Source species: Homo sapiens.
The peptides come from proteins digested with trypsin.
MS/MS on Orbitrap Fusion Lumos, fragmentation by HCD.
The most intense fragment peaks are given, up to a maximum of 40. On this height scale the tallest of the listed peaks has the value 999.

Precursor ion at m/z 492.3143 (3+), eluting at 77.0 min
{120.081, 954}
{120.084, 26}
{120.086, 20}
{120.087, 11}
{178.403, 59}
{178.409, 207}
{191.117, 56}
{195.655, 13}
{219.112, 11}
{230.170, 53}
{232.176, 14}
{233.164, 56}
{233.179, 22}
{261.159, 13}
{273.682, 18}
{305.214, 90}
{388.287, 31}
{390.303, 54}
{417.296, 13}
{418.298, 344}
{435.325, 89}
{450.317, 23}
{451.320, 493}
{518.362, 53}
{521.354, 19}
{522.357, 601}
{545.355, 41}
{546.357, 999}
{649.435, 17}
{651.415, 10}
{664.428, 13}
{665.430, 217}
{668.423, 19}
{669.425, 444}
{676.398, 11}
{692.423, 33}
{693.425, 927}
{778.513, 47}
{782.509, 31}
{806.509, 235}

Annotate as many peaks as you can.
451.320: y1 +K[+304.2071], 522.357: y2 +A, 669.425: y3 +F, 782.509: y4 +L, 418.298: b1 +[+304.2071]-L, 546.357: b2 +Q, 693.425: b3 +F, 806.509: b4 +L, 651.415: y3-H2O, 676.398: b3-NH3, 390.303: a1, 518.362: a2, 665.430: a3, 778.513: a4, 191.117: int FA-CO, 219.112: int FA, 233.164: int FL-CO, 261.159: int FL, 120.081: imm(F), 305.214: cleaved tag

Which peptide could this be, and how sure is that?
[+304.2071]-LQFLFAK[+304.2071]
Certainty: high
Next best: none

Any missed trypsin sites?
Zero.

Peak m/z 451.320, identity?
m/z: 451.320 | Ion: y1 | Description: the last residue (K), charge 1+

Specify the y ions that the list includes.
y1, y2, y3 and y4.